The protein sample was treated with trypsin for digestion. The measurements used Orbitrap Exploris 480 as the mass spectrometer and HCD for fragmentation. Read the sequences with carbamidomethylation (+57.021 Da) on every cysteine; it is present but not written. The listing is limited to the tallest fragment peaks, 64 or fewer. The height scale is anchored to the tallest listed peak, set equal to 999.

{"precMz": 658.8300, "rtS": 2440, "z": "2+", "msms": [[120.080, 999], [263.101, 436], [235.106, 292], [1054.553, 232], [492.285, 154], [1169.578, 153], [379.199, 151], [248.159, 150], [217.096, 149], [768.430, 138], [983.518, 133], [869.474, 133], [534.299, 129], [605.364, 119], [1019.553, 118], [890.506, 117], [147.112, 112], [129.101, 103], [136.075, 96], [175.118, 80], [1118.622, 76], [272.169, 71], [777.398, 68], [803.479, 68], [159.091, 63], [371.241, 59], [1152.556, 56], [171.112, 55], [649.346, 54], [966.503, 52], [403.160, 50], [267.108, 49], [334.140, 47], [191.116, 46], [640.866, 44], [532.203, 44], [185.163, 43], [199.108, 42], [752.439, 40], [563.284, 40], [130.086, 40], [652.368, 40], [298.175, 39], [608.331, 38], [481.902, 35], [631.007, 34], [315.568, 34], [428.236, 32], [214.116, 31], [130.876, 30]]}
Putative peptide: FDANTYLLMTK (near certain)
Chemical formula: C60H93N13O18S
Theoretical neutral mass: 1315.6482 Da
Share of listed intensity explained: 66%
Neutral mass: 1315.645 Da
Order not shown by the fragments: none
Peaks accounted for: [(147.11, "y1"), (248.16, "y2"), (379.20, "y3"), (492.29, "y4"), (605.36, "y5"), (768.43, "y6"), (869.47, "y7"), (983.52, "y8"), (1054.55, "y9"), (1169.58, "y10"), (263.10, "b2"), (334.14, "b3"), (129.10, "y1-H2O"), (130.09, "y1-NH3"), (1152.56, "y10-NH3"), (532.20, "b5-NH3"), (235.11, "a2"), (120.08, "F immonium"), (136.08, "Y immonium")]